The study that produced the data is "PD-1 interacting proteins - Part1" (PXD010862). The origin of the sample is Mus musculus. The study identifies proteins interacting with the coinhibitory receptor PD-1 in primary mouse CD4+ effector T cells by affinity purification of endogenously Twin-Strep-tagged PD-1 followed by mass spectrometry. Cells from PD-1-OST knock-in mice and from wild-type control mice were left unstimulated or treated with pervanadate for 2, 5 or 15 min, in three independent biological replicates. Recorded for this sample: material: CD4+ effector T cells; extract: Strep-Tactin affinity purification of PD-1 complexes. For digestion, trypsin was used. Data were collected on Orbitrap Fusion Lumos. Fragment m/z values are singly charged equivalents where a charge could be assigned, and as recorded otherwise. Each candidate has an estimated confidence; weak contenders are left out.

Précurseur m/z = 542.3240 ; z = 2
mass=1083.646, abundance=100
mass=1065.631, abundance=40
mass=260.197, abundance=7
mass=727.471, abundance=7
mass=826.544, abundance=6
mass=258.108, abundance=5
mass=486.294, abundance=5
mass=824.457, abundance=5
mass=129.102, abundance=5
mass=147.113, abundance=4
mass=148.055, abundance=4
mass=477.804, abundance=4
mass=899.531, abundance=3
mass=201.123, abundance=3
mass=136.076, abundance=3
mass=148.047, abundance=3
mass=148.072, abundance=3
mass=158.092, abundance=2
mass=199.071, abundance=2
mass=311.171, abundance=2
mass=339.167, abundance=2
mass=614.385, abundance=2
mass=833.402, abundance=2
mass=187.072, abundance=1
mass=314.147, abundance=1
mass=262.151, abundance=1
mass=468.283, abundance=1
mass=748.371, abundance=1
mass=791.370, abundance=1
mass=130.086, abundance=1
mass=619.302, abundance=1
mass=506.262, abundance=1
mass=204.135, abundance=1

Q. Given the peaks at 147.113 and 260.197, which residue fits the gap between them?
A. The two peaks differ by 113.084; this matches leucine or isoleucine (L/I), residue mass 113.084.

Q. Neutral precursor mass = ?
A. It comes to 1082.633 Da, via (m/z − 1.00728) × 2.

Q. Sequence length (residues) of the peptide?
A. 10 amino acid residues.

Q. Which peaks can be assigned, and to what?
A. 147.113 -> y1 +K; 260.197 -> y2 +L; 486.294 -> y4 +PE; 614.385 -> y5 +K; 727.471 -> y6 +L; 826.544 -> y7 +V; 477.804 -> y9^2+ +GA; 187.072 -> b2 +EG; 258.108 -> b3 +A; 824.457 -> b8; 129.102 -> y1-H2O; 130.086 -> y1-NH3; 468.283 -> y4-H2O; 339.167 -> b4-H2O; 1083.646 -> precursor

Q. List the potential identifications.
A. EGAVLKPELK - confident, 99%